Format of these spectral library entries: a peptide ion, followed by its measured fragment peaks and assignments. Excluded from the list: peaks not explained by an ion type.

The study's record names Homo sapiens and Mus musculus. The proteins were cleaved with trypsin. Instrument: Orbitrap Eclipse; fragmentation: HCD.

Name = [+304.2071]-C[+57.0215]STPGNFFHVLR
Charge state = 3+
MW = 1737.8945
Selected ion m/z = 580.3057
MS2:
120.081:77 "Imm-F"
155.082:20 "internal-PG"
175.119:63 "y1"
209.140:27 "internal-HV-CO"
237.135:28 "internal-HV"
262.669:21 "y4++"
269.125:36 "internal-PGN"
285.135:25 "internal-FH"
288.203:31 "y2"
305.215:54 "whole tag"
384.203:20 "internal-FHV"
387.272:45 "y3"
432.203:12 "internal-FFH"
437.251:23 "a1"
465.245:100 "b1"
507.304:18 "y4-NH3"
524.283:22 "a2"
524.331:75 "y4"
534.267:37 "b2-H2O"
552.278:67 "b2"
625.330:39 "a3"
635.315:35 "b3-H2O"
653.325:80 "b3"
671.399:66 "y5"
700.320:18 "internal-PGNFFH"
807.400:18 "b5"
818.467:34 "y6"
921.442:22 "b6"
932.510:21 "y7"
972.508:12 "y8-NH3"
989.531:47 "y8"
1069.557:13 "y9-NH3"
1086.584:68 "y9"
Match probability: 0.99

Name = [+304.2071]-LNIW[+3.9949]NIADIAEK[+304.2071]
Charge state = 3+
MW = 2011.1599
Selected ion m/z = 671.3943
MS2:
185.128:5 "internal-IA"
200.139:10 "internal-NI-CO"
228.134:10 "internal-NI"
300.155:9 "internal-IAD"
305.214:24 "whole tag"
390.302:6 "a1"
418.299:37 "b1"
451.320:61 "y1"
532.342:100 "b2"
562.352:9 "y2-H2O"
580.363:42 "y2"
617.431:16 "a3"
645.426:68 "b3"
651.400:44 "y3"
764.485:14 "y4"
835.500:20 "b4"
879.508:7 "y5"
921.548:6 "a5"
932.514:4 "b5-NH3"
949.542:35 "b5"
1062.631:4 "b6"
Match probability: 0.90